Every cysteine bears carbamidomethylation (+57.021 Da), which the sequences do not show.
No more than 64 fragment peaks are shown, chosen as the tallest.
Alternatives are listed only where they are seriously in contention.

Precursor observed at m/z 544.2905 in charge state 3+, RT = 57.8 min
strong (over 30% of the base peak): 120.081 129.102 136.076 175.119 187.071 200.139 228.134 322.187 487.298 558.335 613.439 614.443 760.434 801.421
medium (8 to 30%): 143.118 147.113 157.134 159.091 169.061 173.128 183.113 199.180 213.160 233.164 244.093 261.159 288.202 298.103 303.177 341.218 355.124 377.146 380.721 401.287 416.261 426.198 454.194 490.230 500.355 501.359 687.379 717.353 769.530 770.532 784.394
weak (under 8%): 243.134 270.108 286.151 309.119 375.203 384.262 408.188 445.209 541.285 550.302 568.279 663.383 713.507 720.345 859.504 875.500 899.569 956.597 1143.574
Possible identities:
- NIIFNDINEAALQR (very strong)
Modified residues: none | Intensity explained: 42% | Precursor neutral mass: 1629.850 Da | Residues the ladder does not order: N1-I2, N5-D6
Ion assignments: 228.134 -> b2; 200.139 -> a2; 120.081 -> Imm-F; 175.119 -> y1; 801.421 -> y7; 558.335 -> y5; 487.298 -> y4; 341.218 -> b3; 416.261 -> y3; 490.230 -> int. IFND; 687.379 -> y6; 377.146 -> int. FND; 717.353 -> b6; 303.177 -> y2; 784.394 -> y7-NH3; 286.151 -> y2-NH3; 375.203 -> int. IFN; 1143.574 -> y10

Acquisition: Digestion: trypsin. Data acquired on Q Exactive HF.